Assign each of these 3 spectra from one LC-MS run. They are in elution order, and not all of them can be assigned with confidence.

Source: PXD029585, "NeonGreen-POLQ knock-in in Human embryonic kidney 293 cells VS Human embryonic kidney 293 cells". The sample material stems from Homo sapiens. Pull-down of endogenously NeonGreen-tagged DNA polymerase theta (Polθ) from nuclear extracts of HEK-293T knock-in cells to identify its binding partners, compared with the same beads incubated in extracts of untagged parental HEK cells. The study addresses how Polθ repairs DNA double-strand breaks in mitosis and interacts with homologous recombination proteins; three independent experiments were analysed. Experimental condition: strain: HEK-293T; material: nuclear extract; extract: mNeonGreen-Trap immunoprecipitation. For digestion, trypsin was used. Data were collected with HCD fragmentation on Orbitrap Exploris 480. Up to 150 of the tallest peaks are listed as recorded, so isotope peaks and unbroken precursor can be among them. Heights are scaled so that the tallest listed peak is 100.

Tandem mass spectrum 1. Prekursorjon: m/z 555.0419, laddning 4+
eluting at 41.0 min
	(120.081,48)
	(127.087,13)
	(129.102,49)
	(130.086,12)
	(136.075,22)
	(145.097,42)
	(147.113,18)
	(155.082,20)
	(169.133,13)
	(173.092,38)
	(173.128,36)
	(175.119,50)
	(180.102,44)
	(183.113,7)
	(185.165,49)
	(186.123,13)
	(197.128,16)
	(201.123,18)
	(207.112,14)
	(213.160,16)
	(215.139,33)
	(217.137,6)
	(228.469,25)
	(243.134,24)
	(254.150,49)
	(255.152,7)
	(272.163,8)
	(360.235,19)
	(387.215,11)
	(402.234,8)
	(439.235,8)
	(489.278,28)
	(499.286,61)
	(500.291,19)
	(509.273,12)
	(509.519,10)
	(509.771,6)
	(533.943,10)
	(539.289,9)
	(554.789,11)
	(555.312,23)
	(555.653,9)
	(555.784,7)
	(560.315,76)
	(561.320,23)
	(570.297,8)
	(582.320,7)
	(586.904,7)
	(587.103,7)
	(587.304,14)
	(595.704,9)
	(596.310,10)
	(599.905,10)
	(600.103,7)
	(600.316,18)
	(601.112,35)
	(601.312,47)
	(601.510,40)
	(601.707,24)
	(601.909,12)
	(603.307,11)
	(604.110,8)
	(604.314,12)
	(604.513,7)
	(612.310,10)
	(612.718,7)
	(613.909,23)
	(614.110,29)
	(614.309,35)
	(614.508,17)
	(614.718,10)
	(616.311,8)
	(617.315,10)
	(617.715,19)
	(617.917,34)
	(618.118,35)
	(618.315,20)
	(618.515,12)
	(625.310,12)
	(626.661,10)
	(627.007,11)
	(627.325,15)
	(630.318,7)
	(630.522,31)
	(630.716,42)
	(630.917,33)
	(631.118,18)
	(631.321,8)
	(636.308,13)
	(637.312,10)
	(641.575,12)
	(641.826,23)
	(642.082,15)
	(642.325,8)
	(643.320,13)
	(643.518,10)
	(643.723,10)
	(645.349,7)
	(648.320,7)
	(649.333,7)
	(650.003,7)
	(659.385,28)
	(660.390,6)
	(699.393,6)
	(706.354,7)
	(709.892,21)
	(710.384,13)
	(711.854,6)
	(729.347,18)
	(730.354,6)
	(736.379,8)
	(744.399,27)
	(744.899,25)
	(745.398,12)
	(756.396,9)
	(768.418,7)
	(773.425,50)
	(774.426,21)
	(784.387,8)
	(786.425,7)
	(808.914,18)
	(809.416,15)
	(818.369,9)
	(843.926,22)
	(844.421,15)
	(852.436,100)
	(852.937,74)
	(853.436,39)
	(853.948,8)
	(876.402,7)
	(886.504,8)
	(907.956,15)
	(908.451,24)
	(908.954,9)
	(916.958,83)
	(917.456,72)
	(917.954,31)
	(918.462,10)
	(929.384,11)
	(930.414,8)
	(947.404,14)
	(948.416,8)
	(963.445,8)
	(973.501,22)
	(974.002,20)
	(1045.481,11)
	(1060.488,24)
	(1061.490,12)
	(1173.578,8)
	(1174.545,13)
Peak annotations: 129.102 (y1-H2O) | 130.086 (y1-NH3) | 145.097 (a2) | 147.113 (y1) | 155.082 (b2-H2O) | 173.092 (b2) | 254.150 (b3-H2O) | 255.152 (b3-H2O 13C) | 272.163 (b3) | 387.215 (y7^2) | 489.278 (y4) | 560.315 (y5) | 561.320 (y5 13C) | 587.304 (y11^2) | 601.312 (b6) | 649.333 (y18^3) | 659.385 (y6) | 660.390 (y6 13C) | 744.399 (y14^2) | 744.899 (y14^2 13C) | 745.398 (y14^2 13C2) | 756.396 (y7-NH3) | 773.425 (y7) | 774.426 (y7 13C) | 808.914 (y15^2) | 809.416 (y15^2 13C) | 843.926 (y16-NH3^2) | 844.421 (y16-NH3^2 13C) | 852.436 (y16^2) | 852.937 (y16^2 13C) | 853.436 (y16^2 13C2) | 886.504 (y8) | 907.956 (y17-H2O^2) | 908.451 (y17-NH3^2) | 908.954 (y17-NH3^2 13C) | 916.958 (y17^2) | 917.456 (y17^2 13C) | 917.954 (y17^2 13C2) | 918.462 (y17^2 13C3) | 973.501 (y18^2) | 974.002 (y18^2 13C) | 1173.578 (b11)
Peptide matches:
- ATVLESEGTRESAINVAEGK(fo)K | 80%
Neutral mass: 2216.138 Da

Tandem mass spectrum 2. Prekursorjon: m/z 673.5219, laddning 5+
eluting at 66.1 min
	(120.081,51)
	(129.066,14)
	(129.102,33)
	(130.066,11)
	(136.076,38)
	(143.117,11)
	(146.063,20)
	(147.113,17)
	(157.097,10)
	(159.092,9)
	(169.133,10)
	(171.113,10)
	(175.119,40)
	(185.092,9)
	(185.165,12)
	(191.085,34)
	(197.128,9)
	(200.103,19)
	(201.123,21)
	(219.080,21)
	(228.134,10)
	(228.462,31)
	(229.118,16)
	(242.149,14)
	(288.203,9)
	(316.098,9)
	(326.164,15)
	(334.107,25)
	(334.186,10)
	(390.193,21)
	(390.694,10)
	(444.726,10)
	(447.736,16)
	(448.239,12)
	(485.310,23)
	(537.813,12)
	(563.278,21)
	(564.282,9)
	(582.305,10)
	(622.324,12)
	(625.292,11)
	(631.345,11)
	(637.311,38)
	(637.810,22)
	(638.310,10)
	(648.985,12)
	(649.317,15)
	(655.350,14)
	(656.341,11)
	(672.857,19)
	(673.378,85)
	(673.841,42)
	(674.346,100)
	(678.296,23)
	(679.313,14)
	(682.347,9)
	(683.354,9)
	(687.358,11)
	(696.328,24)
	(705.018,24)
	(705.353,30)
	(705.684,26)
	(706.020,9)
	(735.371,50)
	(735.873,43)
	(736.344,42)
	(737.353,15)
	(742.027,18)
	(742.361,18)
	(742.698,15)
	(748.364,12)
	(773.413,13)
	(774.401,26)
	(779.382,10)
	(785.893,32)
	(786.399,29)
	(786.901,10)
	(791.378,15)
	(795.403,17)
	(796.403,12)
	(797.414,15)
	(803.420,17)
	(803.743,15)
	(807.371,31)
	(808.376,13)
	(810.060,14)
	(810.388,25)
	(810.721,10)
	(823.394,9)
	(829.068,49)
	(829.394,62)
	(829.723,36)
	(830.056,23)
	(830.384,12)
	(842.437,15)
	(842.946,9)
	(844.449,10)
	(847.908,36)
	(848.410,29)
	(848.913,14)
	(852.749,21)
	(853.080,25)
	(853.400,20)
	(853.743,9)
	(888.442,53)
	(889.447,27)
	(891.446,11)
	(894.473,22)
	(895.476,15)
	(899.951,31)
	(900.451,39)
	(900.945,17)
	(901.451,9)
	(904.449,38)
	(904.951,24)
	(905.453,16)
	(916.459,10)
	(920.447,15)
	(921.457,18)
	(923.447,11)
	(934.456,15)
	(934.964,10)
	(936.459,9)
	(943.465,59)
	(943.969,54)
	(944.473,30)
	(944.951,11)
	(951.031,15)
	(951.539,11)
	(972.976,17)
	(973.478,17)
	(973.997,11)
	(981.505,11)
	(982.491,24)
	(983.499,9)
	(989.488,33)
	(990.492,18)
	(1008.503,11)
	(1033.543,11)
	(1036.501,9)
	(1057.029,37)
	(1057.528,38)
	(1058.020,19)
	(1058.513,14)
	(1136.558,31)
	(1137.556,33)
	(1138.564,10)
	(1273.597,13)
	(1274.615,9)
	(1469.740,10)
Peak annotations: 120.081 (F immonium) | 175.119 (y1) | 200.103 (b2) | 228.134 (internal-GLG) | 242.149 (internal-LGA) | 537.813 (y10^2) | 622.324 (y12-NH3^2) | 648.985 (y18^3) | 649.317 (y18^3 13C) | 679.313 (b7) | 682.347 (y13^2) | 705.018 (y20^3) | 705.353 (y20^3 13C) | 705.684 (y20^3 13C2) | 706.020 (y20^3 13C3) | 736.344 (b8) | 737.353 (b8 13C) | 779.382 (a9) | 807.371 (b9) | 808.376 (b9 13C) | 810.060 (y23^3) | 810.388 (y23^3 13C) | 810.721 (y23^3 13C2) | 829.068 (y24^3) | 847.908 (y16^2) | 848.410 (y16^2 13C) | 848.913 (y16^2 13C2) | 852.749 (y25^3) | 853.080 (y25^3 13C) | 904.449 (y17^2) | 904.951 (y17^2 13C) | 905.453 (y17^2 13C2) | 972.976 (y18^2) | 973.478 (y18^2 13C) | 1008.503 (y19^2) | 1057.029 (y20^2) | 1057.528 (y20^2 13C)
Peptide matches:
- AQHGDGLGAAGGEEPAHICVECGEGFVQGAALRR isolated at M+1 | 90%
Monoisotopic mass: 3361.5680 Da
Neutral mass: 3362.573 Da (M+1 peak)

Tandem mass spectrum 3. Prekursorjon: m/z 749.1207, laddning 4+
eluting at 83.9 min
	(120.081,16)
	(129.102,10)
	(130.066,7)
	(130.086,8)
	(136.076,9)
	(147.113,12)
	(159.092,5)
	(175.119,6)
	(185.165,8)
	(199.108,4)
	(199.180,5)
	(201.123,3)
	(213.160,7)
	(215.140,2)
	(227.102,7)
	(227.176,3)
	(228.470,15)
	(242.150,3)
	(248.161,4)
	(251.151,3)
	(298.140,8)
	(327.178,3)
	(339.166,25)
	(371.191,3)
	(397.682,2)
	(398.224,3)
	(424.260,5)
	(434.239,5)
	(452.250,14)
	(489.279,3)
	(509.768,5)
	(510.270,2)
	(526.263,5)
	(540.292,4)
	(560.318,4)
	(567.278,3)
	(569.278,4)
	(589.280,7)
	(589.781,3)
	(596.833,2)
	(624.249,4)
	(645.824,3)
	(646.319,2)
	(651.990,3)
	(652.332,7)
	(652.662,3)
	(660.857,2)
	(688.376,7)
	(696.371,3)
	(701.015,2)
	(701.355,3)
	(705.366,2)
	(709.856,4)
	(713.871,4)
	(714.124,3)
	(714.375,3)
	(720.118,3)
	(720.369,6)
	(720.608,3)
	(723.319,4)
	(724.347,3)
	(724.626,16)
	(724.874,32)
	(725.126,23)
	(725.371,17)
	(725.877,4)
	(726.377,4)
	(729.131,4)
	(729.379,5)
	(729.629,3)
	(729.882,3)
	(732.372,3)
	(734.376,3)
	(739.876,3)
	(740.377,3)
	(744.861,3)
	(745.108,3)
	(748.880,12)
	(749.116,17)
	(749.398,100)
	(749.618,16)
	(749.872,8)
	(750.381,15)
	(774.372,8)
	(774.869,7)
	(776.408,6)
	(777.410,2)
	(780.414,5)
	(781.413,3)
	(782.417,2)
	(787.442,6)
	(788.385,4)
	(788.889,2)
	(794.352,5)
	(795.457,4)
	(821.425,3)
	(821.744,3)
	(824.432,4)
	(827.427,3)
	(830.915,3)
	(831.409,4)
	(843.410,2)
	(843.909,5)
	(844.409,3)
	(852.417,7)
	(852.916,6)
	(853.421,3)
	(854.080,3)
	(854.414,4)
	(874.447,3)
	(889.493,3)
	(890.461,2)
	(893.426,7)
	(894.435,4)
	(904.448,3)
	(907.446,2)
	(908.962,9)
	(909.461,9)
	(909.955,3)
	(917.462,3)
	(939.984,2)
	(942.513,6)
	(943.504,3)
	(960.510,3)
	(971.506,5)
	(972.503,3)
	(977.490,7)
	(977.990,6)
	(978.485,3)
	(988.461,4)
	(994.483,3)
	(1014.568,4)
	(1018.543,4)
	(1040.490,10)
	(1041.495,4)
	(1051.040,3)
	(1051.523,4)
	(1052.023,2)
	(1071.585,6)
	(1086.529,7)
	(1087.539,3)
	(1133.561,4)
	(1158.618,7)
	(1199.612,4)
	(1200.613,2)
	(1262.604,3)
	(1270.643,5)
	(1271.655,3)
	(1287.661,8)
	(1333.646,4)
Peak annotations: 120.081 (F immonium) | 129.102 (y1-H2O) | 130.086 (y1-NH3) | 147.113 (y1) | 159.092 (W immonium) | 248.161 (y2) | 327.178 (b3-H3PO4) | 371.191 (internal-LQE) | 397.682 (b7^2) | 398.224 (b8-H3PO4^2) | 434.239 (y3) | 509.768 (y8^2) | 510.270 (y8^2 13C) | 540.292 (b10-H3PO4^2) | 567.278 (y9^2) | 589.280 (b10^2) | 589.781 (b10^2 13C) | 596.833 (b11-H3PO4^2) | 624.249 (b5) | 645.824 (b11^2) | 651.990 (y16^3) | 660.857 (b12-H3PO4^2) | 696.371 (b7-H3PO4) | 701.015 (y17^3) | 701.355 (y17^3 13C) | 705.366 (y5) | 709.856 (b12^2) | 723.319 (b6) | 724.626 (precursor-H3PO4^4) | 724.874 (precursor-H3PO4^4 13C) | 725.126 (precursor-H3PO4^4 13C2) | 725.371 (precursor-H3PO4^4 13C3) | 744.861 (precursor-NH3^4) | 745.108 (precursor-NH3^4 13C) | 749.116 (precursor^4) | 774.372 (b13^2) | 774.869 (b13^2 13C) | 776.408 (y6) | 777.410 (y6 13C) | 788.385 (y13^2) | 788.889 (y13^2 13C) | 794.352 (b7) | 795.457 (b8-H3PO4) | 830.915 (b14^2) | 831.409 (b14^2 13C) | 843.410 (y14-H2O^2) | 843.909 (y14-NH3^2) | 844.409 (y14-NH3^2 13C) | 852.417 (y14^2) | 852.916 (y14^2 13C) | 853.421 (y14^2 13C2) | 854.080 (b22^3) | 854.414 (b22^3 13C) | 889.493 (y7) | 893.426 (b8) | 894.435 (b8 13C) | 908.962 (y15^2) | 909.461 (y15^2 13C) | 909.955 (y15^2 13C2) | 942.513 (b9-H3PO4) | 977.490 (y16^2) | 977.990 (y16^2 13C) | 978.485 (y16^2 13C2) | 988.461 (b17^2) | 1018.543 (y8) | 1040.490 (b9) | 1041.495 (b9 13C) | 1051.040 (y17^2) | 1133.561 (y9) | 1262.604 (y10) | 1333.646 (y11)
Peptide matches:
- RTS(ph)AQVAVFHLQEIAEDELARDWTK | 55%
- RT(ph)SAQVAVFHLQEIAEDELARDWTK | 40%
Neutral mass: 2992.454 Da